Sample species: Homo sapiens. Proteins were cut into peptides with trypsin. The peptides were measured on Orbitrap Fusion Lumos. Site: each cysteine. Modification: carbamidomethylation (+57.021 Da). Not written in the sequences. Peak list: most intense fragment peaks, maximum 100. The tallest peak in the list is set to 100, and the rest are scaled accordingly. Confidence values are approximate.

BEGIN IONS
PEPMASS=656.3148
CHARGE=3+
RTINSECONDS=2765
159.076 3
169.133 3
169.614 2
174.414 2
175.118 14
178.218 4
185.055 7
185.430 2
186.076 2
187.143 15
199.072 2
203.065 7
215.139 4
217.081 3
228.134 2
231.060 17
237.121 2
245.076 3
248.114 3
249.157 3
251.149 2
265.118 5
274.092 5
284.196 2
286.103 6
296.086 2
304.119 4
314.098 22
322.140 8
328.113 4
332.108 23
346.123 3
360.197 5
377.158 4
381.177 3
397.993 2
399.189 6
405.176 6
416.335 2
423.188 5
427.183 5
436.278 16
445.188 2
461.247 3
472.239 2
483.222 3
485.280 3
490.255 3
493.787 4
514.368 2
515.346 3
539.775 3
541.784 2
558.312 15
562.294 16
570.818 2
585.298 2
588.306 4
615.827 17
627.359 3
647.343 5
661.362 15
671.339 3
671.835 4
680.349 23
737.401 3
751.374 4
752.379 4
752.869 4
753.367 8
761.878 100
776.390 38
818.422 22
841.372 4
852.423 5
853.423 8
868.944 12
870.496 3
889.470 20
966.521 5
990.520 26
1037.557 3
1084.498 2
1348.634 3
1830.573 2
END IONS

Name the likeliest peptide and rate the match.
DDTIYEDEDVKEAIRR
Confidence: 99%

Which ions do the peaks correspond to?
175.118 y1; 187.143 internal TI-CO; 199.072 internal DT-H2O; 203.065 a2; 215.139 internal TI; 217.081 internal DT; 231.060 b2; 245.076 internal ED; 304.119 a3; 314.098 b3-H2O; 332.108 b3; 427.183 b4-H2O; 436.278 y7²⁺; 445.188 b4; 472.239 internal EDVK; 485.280 y8-NH3²⁺; 493.787 y8²⁺; 515.346 y4; 558.312 y9²⁺; 615.827 y10²⁺; 627.359 y5-NH3; 671.339 y11-H2O²⁺; 671.835 y11-NH3²⁺; 680.349 y11²⁺; 752.869 y12-H2O²⁺; 753.367 y12-NH3²⁺; 761.878 y12²⁺; 818.422 y13²⁺; 868.944 y14²⁺

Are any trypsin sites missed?
2 missed, following K11 and R15.

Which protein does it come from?
Cytochrome b-c1 complex subunit 7 (UQCRB, P14927), residues 35 to 50.

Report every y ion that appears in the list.
y1, y4, y7, y8, y9, y10, y11, y12, y13 and y14.